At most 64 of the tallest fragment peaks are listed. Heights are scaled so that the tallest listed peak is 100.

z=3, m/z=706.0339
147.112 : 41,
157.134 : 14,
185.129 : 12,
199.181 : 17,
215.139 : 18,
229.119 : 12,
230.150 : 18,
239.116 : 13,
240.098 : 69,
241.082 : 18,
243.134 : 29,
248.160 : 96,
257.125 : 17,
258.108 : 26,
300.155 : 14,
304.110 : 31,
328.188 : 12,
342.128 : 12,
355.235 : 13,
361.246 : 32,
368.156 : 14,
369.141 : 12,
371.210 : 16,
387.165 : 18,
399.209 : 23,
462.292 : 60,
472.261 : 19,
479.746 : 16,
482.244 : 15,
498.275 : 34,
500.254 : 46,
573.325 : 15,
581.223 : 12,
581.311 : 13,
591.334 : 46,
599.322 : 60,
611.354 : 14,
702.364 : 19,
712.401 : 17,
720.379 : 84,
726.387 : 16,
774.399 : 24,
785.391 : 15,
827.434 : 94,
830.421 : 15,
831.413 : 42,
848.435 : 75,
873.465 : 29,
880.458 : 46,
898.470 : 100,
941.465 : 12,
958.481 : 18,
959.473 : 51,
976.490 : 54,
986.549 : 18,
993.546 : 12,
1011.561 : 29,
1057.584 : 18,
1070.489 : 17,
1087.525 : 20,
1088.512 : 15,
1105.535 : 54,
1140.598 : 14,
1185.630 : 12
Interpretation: TPMGIVLDALEQQEETITK
Certainty: almost certain
Alternative assignments: none in contention
Modified residues: none | Precursor mass error: +1.4 ppm | Matched intensity: 83% | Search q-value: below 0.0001
Peak assignments:
147.112 : 41 <y1>,
157.134 : 14 <AL-28 internal>,
185.129 : 12 <AL internal>,
199.181 : 17 <unknown>,
215.139 : 18 <TI internal>,
229.119 : 12 <LD internal>,
230.150 : 18 <y2-18>,
239.116 : 13 <unknown>,
240.098 : 69 <EQ-18 internal>,
241.082 : 18 <unknown>,
243.134 : 29 <LE internal>,
248.160 : 96 <y2>,
257.125 : 17 <QQ internal>,
258.108 : 26 <EQ internal>,
300.155 : 14 <LDA internal>,
304.110 : 31 <unknown>,
328.188 : 12 <VLD internal>,
342.128 : 12 <unknown>,
355.235 : 13 <unknown>,
361.246 : 32 <y3>,
368.156 : 14 <unknown>,
369.141 : 12 <unknown>,
371.210 : 16 <unknown>,
387.165 : 18 <b4>,
399.209 : 23 <PMGI internal>,
462.292 : 60 <y4>,
472.261 : 19 <a5>,
479.746 : 16 <y8-18^2+>,
482.244 : 15 <b5-18>,
498.275 : 34 <PMGIV internal>,
500.254 : 46 <b5>,
573.325 : 15 <y5-18>,
581.223 : 12 <unknown>,
581.311 : 13 <b6-18>,
591.334 : 46 <y5>,
599.322 : 60 <b6>,
611.354 : 14 <PMGIVL internal>,
702.364 : 19 <y6-18>,
712.401 : 17 <b7>,
720.379 : 84 <y6>,
726.387 : 16 <unknown>,
774.399 : 24 <unknown>,
785.391 : 15 <unknown>,
827.434 : 94 <b8>,
830.421 : 15 <y7-18>,
831.413 : 42 <y7-17>,
848.435 : 75 <y7>,
873.465 : 29 <unknown>,
880.458 : 46 <b9-18>,
898.470 : 100 <b9>,
941.465 : 12 <unknown>,
958.481 : 18 <y8-18>,
959.473 : 51 <y8-17>,
976.490 : 54 <y8>,
986.549 : 18 <unknown>,
993.546 : 12 <b10-18>,
1011.561 : 29 <b10>,
1057.584 : 18 <unknown>,
1070.489 : 17 <unknown>,
1087.525 : 20 <y9-18>,
1088.512 : 15 <y9-17>,
1105.535 : 54 <y9>,
1140.598 : 14 <b11>,
1185.630 : 12 <unknown>

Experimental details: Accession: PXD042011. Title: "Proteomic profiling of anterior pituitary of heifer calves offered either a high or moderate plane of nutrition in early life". This one is from Bos taurus. Recorded for this sample: material: anterior pituitary; time: 21 weeks of age. The peptides result from digestion with trypsin. Instrument: Q Exactive HF; fragmentation: HCD.